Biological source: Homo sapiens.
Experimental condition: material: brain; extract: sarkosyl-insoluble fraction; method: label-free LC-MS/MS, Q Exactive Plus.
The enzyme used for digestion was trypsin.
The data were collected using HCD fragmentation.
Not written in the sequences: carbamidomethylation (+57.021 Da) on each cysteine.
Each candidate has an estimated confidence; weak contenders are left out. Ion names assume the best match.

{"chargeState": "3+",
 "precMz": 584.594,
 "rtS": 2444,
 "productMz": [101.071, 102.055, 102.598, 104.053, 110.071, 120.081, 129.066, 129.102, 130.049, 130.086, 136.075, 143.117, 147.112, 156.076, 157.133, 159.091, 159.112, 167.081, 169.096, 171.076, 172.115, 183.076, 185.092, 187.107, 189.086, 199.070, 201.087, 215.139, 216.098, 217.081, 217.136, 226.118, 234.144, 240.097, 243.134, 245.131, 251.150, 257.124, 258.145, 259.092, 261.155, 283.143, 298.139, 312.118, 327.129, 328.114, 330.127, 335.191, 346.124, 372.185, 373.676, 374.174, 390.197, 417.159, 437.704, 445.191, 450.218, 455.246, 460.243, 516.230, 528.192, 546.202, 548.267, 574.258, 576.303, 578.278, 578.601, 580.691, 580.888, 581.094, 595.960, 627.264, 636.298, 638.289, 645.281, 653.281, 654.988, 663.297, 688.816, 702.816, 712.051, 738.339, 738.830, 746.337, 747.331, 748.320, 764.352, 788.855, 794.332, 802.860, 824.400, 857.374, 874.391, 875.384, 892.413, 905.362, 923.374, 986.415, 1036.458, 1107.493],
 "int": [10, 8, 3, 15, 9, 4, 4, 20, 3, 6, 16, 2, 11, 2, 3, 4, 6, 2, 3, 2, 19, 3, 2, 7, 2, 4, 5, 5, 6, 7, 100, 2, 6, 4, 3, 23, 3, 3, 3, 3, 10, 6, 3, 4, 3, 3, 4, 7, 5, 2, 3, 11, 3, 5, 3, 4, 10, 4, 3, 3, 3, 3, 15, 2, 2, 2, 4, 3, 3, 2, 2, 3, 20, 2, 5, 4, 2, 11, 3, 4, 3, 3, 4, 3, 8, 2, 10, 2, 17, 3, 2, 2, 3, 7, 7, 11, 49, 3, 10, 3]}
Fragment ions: 147.112 -> y1 +K; 234.144 -> y2 +S; 335.191 -> y3 +T; 450.218 -> y4 +D; 636.298 -> y5 +W; 764.352 -> y6 +Q; 892.413 -> y7 +Q; 1107.493 -> y9 +SQ; 187.107 -> b2 +VS; 445.191 -> b4 +EE; 516.230 -> b5 +A; 129.102 -> y1-H2O; 130.086 -> y1-NH3; 746.337 -> y6-H2O; 747.331 -> y6-NH3; 373.676 -> y6-H2O²⁺; 875.384 -> y7-NH3; 437.704 -> y7-H2O²⁺; 169.096 -> b2-H2O; 298.139 -> b3-H2O; 627.264 -> b6-H2O; 159.112 -> a2; 312.118 -> int(EEA-H2O); 328.114 -> int(SEE-H2O); 330.127 -> int(EEA); 346.124 -> int(SEE); 417.159 -> int(SEEA); 101.071 -> imm Q; 102.055 -> imm E; 159.091 -> imm W
Proposed peptides:
#1 VSEEAESQQQWDTSK, probability 99%
PTMs: none; Share of listed intensity explained: 28%; Backbone bonds with an ion: 11 of 14; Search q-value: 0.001; Source protein: Spectrin beta chain, non-erythrocytic 1 (SPTBN1, Q01082); Residues whose order the peaks leave open: V1-S2, S7-Q8
Another precursor seems to contribute: MIEMDGTENK, charge 2, m/z 584.25; its peaks: 245.131 -> b2; 261.155 -> y2; 374.174 -> b3; 390.197 -> y3; 548.267 -> y5; 663.297 -> y6; 794.332 -> y7; 923.374 -> y8; 1036.458 -> y9